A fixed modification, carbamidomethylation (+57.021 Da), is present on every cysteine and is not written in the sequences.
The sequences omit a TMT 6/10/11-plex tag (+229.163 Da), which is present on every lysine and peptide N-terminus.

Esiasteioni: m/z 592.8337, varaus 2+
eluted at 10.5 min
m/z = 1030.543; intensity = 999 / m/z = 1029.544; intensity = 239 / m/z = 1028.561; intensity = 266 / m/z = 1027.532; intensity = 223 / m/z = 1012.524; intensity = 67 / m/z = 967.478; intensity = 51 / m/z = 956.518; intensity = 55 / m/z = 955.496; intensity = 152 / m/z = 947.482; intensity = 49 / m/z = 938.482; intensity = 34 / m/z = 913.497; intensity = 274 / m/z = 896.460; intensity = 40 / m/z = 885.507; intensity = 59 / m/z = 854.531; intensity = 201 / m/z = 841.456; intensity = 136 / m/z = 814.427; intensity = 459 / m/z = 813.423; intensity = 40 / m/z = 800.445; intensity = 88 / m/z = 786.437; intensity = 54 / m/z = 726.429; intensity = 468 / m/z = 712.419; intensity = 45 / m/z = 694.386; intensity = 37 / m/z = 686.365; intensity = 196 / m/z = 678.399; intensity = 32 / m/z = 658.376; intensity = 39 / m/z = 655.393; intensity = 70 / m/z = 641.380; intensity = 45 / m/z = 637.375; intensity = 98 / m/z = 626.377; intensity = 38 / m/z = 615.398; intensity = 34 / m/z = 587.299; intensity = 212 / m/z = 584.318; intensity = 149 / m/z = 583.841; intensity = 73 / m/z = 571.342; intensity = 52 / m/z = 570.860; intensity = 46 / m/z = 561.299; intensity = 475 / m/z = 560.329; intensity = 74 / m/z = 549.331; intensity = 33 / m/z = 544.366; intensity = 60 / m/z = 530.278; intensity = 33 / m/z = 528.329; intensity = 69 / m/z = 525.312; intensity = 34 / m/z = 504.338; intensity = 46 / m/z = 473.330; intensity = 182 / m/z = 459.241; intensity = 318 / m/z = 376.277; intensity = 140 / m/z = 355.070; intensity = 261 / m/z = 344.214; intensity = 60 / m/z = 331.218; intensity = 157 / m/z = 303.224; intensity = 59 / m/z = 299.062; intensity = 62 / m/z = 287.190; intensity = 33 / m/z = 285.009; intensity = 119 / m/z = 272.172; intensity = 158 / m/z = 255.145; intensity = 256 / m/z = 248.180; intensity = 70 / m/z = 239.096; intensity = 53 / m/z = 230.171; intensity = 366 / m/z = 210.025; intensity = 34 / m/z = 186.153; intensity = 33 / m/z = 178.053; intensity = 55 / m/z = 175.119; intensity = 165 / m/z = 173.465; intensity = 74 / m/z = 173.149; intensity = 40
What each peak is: y1 = 175.119; y2 = 272.172; y6 = 655.393; y7 = 726.429; y8 = 841.456; b1 = 344.214; b2 = 459.241; b3 = 530.278; b4 = 587.299; b5 = 686.365; b6 = 814.427; b7 = 913.497; y2-NH3 = 255.145; a5 = 658.376; a6 = 786.437; prec-NH3++ = 584.318; intact tag = 230.171
Match: NDAGVQVPR
Confidence: firm, 99%
Bond coverage: 8 of 8
From protein: Glycosyl transferase 48 domain-containing protein (CHLRE_06g302050v5, A0A2K3DR12)
Organism: Chlamydomonas reinhardtii
Measured neutral mass: 1183.653 Da
Order taken from the database: none

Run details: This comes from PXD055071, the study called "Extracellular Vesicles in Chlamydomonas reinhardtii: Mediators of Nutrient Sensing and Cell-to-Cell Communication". The material is from Chlamydomonas reinhardtii. Sample conditions: material: extracellular vesicles from culture medium. The proteins were cleaved with trypsin. Peptides were fragmented with HCD and the spectra were recorded on Orbitrap Fusion.